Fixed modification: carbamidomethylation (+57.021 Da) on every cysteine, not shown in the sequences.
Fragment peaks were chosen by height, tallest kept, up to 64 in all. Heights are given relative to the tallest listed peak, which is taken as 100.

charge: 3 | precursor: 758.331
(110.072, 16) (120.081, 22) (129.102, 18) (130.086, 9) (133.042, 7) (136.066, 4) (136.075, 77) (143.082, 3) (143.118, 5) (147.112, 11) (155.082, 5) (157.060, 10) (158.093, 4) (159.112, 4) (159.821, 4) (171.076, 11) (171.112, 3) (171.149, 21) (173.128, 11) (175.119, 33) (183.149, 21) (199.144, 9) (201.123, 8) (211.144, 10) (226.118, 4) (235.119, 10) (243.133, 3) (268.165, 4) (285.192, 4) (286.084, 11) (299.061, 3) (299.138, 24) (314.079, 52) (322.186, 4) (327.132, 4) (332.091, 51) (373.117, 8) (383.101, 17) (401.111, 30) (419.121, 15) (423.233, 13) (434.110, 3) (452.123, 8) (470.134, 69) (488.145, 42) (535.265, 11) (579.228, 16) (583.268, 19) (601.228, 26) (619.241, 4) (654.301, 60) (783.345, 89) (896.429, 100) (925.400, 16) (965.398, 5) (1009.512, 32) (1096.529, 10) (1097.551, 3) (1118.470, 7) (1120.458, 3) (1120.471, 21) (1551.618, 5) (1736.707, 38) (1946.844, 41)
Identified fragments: -
Candidate: no confident match

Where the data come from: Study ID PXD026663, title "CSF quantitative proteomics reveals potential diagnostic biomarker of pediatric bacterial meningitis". Organism of origin: Homo sapiens. Protein cleavage by trypsin. These spectra were measured on Q Exactive. Fragments with a clear isotope pattern were recalculated as singly charged ions.